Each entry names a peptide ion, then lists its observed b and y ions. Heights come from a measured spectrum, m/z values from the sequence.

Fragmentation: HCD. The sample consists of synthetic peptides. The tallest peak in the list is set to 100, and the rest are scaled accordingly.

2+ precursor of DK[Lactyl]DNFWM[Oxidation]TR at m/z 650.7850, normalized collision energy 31
175.12:76 "y1+" | 276.17:52 "y2+" |
316.15:72 "b2+" | 378.68:1 "y5++" |
423.20:64 "y3+" | 431.18:41 "b3+" |
493.21:1 "y7++" | 513.21:1 "b7++" |
545.22:14 "b4+" | 593.27:4 "y8++" |
609.28:100 "y4+" | 692.29:18 "b5+" |
756.35:41 "y5+" | 870.39:46 "y6+" |
878.37:2 "b6+" | 985.42:94 "y7+"

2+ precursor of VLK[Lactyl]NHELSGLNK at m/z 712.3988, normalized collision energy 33
147.11:81 "y1+" | 213.16:38 "b2+" |
261.16:100 "y2+" | 413.28:40 "b3+" |
431.26:31 "y4+" | 506.26:15 "y9++" |
518.29:47 "y5+" | 606.32:62 "y10++" |
631.38:31 "y6+" | 662.86:54 "y11++" |
664.38:25 "b5+" | 760.42:40 "y7+" |
793.42:50 "b6+" | 897.48:53 "y8+" |
906.50:49 "b7+" | 993.54:20 "b8+" |
1011.52:99 "y9+" | 1050.56:55 "b9+" |
1163.64:44 "b10+" | 1211.64:65 "y10+"

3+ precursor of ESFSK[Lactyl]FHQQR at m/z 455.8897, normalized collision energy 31
175.12:28 "y1+" | 217.08:6 "b2+" |
284.65:17 "y4++" | 303.18:14 "y2+" |
358.19:30 "y5++" | 399.69:1 "b6++" |
431.24:32 "y3+" | 458.24:39 "y6++" |
501.76:100 "y7++" | 532.25:1 "b8++" |
568.30:40 "y4+" | 575.29:24 "y8++" |
618.81:6 "y9++" | 651.30:2 "b5+" |
715.36:30 "y5+" | 915.48:2 "y6+" |
935.43:1 "b7+" | 1002.51:1 "y7+"

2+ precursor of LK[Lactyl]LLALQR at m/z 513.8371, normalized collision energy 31
175.12:16 "y1+" | 300.70:1 "y5++" |
303.18:4 "y2+" | 314.21:57 "b2+" |
416.26:10 "y3+" | 427.29:19 "b3+" |
457.30:7 "y7++" | 487.30:26 "y4+" |
540.38:1 "b4+" | 600.38:49 "y5+" |
611.41:1 "b5+" | 713.47:100 "y6+" |
724.50:1 "b6+" | 913.58:15 "y7+"